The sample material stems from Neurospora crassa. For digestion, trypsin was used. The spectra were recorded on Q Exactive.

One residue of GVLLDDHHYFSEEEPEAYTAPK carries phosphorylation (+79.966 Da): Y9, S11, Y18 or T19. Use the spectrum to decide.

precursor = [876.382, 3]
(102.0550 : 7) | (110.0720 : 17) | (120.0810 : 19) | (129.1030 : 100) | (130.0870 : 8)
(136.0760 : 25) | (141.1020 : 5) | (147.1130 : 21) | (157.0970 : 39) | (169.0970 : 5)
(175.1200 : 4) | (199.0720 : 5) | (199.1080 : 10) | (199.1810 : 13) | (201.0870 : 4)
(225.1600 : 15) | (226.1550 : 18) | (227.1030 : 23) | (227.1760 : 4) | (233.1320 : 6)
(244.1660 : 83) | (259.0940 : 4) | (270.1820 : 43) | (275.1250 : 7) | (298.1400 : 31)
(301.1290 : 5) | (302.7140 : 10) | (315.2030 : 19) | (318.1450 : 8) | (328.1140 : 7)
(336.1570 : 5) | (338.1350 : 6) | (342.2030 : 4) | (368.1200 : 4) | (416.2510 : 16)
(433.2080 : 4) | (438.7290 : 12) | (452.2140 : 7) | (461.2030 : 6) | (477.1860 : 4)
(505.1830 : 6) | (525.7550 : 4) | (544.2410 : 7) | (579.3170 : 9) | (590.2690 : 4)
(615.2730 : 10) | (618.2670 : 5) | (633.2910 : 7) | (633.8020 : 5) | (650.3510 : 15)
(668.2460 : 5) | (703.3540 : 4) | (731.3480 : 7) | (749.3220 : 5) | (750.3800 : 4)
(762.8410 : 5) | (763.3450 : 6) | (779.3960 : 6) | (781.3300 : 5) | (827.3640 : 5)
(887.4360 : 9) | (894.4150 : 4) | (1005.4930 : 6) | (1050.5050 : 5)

S11 fits b9²⁺ at 525.7550 and b9 at 1050.5050; the alternative, Y9, fails to. The ion evidence from y8²⁺ at 438.7290, y5 at 579.3170 and y6 at 650.3510 matches a modified S11 and not a modification on Y18. Fits S11, not T19: y4 at 416.2510, y8²⁺ at 438.7290 and y6 at 650.3510. S11 is the modified position, so the peptide reads GVLLDDHHYFS(ph)EEEPEAYTAPK.

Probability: 99%
What each peak is:
imm. E: 102.0550
imm. H: 110.0720
imm. F: 120.0810
a2: 129.1030
y1-NH3: 130.0870
imm. Y: 136.0760
int AP-CO: 141.1020
y1: 147.1130
b2: 157.0970
int AP: 169.0970
int EP-CO: 199.1080
int LL-CO: 199.1810
int EA: 201.0870
y2-H2O: 226.1550
int EP: 227.1030
int LL: 227.1760
y2: 244.1660
int EE: 259.0940
b3: 270.1820
int HH: 275.1250
int PEA: 298.1400
int HY: 301.1290
y3: 315.2030
int AYT-H2O: 318.1450
int AYT: 336.1570
int LLD: 342.2030
int DDH: 368.1200
y4: 416.2510
int YTAP: 433.2080
y8²⁺: 438.7290
int PEAY: 461.2030
int DDHH: 505.1830
b9²⁺: 525.7550
y5: 579.3170
int PEAYTA: 633.2910
b11-H3PO4²⁺: 633.8020
y6: 650.3510
b7: 750.3800
b13-H3PO4²⁺: 762.8410
b13-H3PO4²⁺ isotope: 763.3450
y7: 779.3960
b14-H3PO4²⁺: 827.3640
b8: 887.4360
y9: 1005.4930
b9: 1050.5050